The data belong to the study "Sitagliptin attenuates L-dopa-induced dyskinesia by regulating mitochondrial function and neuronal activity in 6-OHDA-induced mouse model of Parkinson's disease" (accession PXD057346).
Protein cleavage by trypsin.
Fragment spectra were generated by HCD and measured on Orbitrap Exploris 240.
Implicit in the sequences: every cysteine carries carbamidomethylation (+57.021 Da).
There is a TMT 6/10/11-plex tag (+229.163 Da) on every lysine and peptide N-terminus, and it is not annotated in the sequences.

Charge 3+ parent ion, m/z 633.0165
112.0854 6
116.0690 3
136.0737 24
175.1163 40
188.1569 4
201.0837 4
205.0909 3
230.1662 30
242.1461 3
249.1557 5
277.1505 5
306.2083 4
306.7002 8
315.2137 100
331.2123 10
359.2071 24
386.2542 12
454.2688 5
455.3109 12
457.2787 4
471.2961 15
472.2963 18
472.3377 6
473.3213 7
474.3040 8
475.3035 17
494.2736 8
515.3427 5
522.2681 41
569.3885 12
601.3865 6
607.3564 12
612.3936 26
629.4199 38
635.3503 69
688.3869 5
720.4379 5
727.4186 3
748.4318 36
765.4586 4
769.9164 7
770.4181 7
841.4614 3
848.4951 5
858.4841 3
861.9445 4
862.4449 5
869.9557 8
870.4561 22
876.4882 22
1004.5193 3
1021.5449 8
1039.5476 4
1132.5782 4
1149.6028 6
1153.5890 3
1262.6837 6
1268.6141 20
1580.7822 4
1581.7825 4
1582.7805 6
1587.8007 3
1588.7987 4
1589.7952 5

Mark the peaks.
| m/z | ion |
|---|---|
| 175.12 | y1+ +R |
| 629.42 | y3+ +PK |
| 315.21 | y3++ |
| 858.48 | y5+ +ND |
| 1021.54 | y6+ +Y |
| 1149.60 | y7+ +Q |
| 1262.68 | y8+ +L |
| 688.39 | y9++ +L |
| 769.92 | y10++ +Y |
| 359.21 | b1+ +E |
| 522.27 | b2+ +Y |
| 635.35 | b3+ +L |
| 748.43 | b4+ +L |
| 876.49 | b5+ +Q |
| 1039.55 | b6+ +Y |
| 1153.59 | b7+ +N |
| 1268.61 | b8+ +D |
| 515.34 | y2-NH3+ |
| 612.39 | y3-NH3+ |
| 306.70 | y3-NH3++ |
| 727.42 | y4-NH3+ |
| 841.46 | y5-NH3+ |
| 1004.52 | y6-NH3+ |
| 1132.58 | y7-NH3+ |
| 331.21 | a1+ |
| 494.27 | a2+ |
| 607.36 | a3+ |
| 720.44 | a4+ |
| 848.50 | a5+ |
| 242.15 | internal LQ |
| 249.16 | internal YL-CO |
| 277.15 | internal YL |
| 455.31 | internal PK |
| 112.09 | imm R-NH3 |
| 136.07 | imm Y |
| 230.17 | intact tag |
| 770.42 | y10++ isotope |

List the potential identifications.
EYLLQYNDPKR (very strong, 99%)

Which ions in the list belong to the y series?
y1, y3, y5, y6, y7, y8, y9 and y10.

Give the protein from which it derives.
NADH dehydrogenase [ubiquinone] 1 beta subcomplex subunit 4 (Ndufb4, Q9CQC7), residues 46 to 56.